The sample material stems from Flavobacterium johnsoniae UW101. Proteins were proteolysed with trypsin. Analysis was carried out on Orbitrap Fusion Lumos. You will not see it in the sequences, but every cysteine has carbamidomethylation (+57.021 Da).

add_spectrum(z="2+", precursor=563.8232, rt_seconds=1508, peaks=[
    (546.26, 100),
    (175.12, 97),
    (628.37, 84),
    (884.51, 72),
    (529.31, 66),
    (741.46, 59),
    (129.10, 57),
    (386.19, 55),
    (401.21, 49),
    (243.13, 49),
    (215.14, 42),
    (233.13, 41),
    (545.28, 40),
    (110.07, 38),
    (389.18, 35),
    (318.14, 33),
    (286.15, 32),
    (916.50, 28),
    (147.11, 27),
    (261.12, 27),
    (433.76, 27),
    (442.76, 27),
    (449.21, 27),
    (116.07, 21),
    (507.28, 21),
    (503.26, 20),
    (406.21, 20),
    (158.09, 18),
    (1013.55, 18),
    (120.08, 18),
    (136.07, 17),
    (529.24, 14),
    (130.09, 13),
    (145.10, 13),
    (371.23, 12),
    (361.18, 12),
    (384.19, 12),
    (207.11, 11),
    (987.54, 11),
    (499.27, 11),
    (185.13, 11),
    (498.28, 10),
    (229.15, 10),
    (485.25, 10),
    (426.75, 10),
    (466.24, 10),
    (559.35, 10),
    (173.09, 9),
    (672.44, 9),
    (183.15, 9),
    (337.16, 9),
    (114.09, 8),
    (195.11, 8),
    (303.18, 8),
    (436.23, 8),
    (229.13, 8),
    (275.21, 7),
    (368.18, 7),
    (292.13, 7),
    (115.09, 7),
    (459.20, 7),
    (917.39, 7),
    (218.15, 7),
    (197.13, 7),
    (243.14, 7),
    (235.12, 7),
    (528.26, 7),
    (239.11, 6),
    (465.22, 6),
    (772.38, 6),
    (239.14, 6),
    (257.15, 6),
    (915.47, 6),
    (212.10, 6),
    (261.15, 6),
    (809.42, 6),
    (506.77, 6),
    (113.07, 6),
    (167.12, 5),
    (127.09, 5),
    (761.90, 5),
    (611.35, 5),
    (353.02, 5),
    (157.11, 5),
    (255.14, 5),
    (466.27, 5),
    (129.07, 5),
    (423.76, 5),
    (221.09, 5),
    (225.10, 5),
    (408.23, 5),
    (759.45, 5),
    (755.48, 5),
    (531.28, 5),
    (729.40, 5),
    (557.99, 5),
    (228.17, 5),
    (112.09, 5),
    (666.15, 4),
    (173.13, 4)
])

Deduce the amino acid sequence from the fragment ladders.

In neutral form, the 2+ precursor at m/z 563.8232 has a mass of 1125.632 Da.

y ions in order from the C-terminus, measured from water plus a proton (19.018):
y1 175.12: +156.10 = R
y3 401.21: +226.09 = perhaps E + P (order unknown)
y4 529.31: +128.10 = K
y5 628.37: +99.06 = V
y6 741.46: +113.09 = L/I
y7 884.51: +143.05 = E(+14.02)
y8 1013.55: +129.04 = E
From the last y ion up to MH+: 113.09 = L/I

Here is the b series, read from the N-terminus and starting from a proton (1.007):
b2 243.13: +242.12 = perhaps E + L/I, or K + N (order unknown)
b3 386.19: +143.06 = E(+14.02)
b4 499.27: +113.08 = L/I

These singly charged ions give only part of the sequence: LEE(+14.02)LVK[226.09 Da]R. Leu and Ile weigh the same, so both are written L.

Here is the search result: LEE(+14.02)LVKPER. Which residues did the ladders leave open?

226.09 Da is PE, whose residues add up to 226.095.
Its calculated mass is 1125.639 Da, and the precursor gives 1125.632.

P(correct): 0.90
Peak assignments: 112.09 = R-NH3 immonium; 157.11 = y1-H2O; 158.09 = y1-NH3; 175.12 = y1; 215.14 = a2; 228.17 = int(VK); 229.15 = int(E(+14.02)L-CO); 239.14 = int(E(+14.02)L-H2O); 243.13 = b2; 257.15 = int(E(+14.02)L); 286.15 = y2-H2O; 368.18 = b3-H2O; 371.23 = y6++; 384.19 = y3-NH3; 386.19 = b3; 401.21 = y3; 433.76 = y7-H2O++; 442.76 = y7++; 485.25 = int(EE(+14.02)LV); 498.28 = y8-H2O++; 499.27 = b4; 507.28 = y8++; 529.31 = y4; 611.35 = y5-NH3; 628.37 = y5; 741.46 = y6; 884.51 = y7; 1013.55 = y8